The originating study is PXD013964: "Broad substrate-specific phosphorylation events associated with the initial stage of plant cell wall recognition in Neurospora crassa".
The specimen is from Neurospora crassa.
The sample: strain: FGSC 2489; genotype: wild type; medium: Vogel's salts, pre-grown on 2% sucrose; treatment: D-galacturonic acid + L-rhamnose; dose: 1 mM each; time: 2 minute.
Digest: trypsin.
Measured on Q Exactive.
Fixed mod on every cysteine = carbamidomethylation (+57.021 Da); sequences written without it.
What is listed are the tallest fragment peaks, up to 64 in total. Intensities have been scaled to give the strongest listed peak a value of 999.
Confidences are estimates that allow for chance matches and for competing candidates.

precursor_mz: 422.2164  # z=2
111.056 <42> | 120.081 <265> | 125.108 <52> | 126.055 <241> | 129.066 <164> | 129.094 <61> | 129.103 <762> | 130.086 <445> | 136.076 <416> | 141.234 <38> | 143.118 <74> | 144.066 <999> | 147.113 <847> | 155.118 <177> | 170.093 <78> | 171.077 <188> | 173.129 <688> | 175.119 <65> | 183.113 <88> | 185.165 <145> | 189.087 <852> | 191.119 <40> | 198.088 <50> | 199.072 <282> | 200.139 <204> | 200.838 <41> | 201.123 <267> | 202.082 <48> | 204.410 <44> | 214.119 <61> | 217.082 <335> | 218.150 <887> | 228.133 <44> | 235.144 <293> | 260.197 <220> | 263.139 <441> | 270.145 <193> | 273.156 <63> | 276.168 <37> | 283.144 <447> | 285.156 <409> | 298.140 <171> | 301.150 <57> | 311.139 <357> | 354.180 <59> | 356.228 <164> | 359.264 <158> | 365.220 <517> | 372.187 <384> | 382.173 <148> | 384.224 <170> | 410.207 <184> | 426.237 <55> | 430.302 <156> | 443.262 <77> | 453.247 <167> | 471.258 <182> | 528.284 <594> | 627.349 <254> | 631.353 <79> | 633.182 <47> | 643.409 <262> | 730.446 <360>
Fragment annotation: {"147.113": "y1", "218.150": "y2", "365.220": "y3", "528.284": "y4", "627.349": "y5", "217.082": "b2", "129.103": "y1-H2O", "130.086": "y1-NH3", "200.139": "y2-H2O", "201.123": "y2-NH3", "199.072": "b2-H2O", "298.140": "b3-H2O", "189.087": "a2", "410.207": "internal-VYF", "120.081": "F immonium", "136.076": "Y immonium"}
ID: DTVYFAK
Chance of being right: 99%
Competing matches: -
Formula: C40H58N8O12
Calculated mass: 842.4174 Da
Bond coverage: 5 of 6
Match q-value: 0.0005
Neutral mass: 842.418 Da